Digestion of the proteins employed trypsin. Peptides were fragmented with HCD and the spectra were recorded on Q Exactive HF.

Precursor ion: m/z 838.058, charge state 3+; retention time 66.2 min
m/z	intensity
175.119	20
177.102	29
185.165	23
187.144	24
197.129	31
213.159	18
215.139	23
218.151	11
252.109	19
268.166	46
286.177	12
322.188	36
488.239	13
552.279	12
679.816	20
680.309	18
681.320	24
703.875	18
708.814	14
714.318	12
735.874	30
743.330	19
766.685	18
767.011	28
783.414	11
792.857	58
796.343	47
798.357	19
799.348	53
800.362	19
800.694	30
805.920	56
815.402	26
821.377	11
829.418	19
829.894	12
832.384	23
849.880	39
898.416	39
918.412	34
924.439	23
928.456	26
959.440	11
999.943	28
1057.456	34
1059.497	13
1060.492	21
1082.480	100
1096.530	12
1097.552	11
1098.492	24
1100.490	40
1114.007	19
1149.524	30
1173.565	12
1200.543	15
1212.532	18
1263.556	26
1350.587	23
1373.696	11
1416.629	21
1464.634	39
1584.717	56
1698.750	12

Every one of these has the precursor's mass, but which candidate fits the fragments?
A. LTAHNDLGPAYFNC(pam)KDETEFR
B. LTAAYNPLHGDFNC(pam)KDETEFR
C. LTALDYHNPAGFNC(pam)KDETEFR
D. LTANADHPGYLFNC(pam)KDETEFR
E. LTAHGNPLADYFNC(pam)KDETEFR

LTALDYHNPAGFNC(pam)KDETEFR (C). b and y ions matched to peaks: 13 for A, 13 for B, 24 for C, 13 for D and 13 for E.

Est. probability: 90%
Fragment matches: 792.857: y13++, 1584.717: y13, 796.343: y6, 268.166: b3-H2O, 849.880: y14++, 322.188: y2, 1057.456: y17++, 918.412: y15++, 197.129: b2-H2O, 800.694: y20+++ isotope, 1149.524: y19++, 999.943: y16++, 928.456: b8, 1098.492: y8, 681.320: y5, 187.144: a2, 924.439: y7, 215.139: b2, 832.384: parent-NH3+++, 1416.629: y11, 175.119: y1, 252.109: int. HN, 1114.007: y18++, 800.362: y20+++, 680.309: y10++, 766.685: y19+++, 1212.532: y9, 708.814: y11++, 552.279: y4, 1698.750: y14, 1096.530: b10, 286.177: b3